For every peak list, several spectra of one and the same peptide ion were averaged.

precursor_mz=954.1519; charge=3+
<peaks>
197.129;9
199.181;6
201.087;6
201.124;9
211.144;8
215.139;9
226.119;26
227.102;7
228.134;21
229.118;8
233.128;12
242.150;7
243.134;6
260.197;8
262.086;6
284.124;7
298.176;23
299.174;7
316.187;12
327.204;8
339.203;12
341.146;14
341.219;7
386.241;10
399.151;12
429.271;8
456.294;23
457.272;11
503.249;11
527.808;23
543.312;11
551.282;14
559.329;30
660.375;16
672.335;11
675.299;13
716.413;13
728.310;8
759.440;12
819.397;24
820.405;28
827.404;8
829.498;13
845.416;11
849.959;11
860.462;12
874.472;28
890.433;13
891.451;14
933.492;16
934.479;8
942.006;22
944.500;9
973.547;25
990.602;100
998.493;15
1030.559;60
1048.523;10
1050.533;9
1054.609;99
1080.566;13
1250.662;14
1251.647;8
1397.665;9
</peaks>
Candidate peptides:
1) TTLLNPYFGEFGGM[+15.9949]YVPQILM[+15.9949]PALR [strong]
Modifications: oxidation on M14 and oxidation on M21 | Matched intensity: 35% | Bonds covered: 8 of 24 | Protein match: Tryptophan synthase beta chain (trpB, P0A879) | Location: 2-26 | Taxon: Escherichia coli | Stretches of unproven order: T1-L3, P6-G13, M14-V16, P17-Q18, L20-M21, P22-R25
Peak labels: 456.29 y4, 716.41 y6, 829.50 y7, 1054.61 y9, 527.81 y9^2, 316.19 b3, 429.27 b4, 543.31 b5, 1397.67 b13, 990.60 y9-CH4SO, 298.18 b3-H2O, 262.09 int. GGM[+15.9949], 339.20 int. PQI, 341.22 int. LLN, 299.17 b3-H2O 13C

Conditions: Taxon: Escherichia coli. Fragmented using HCD.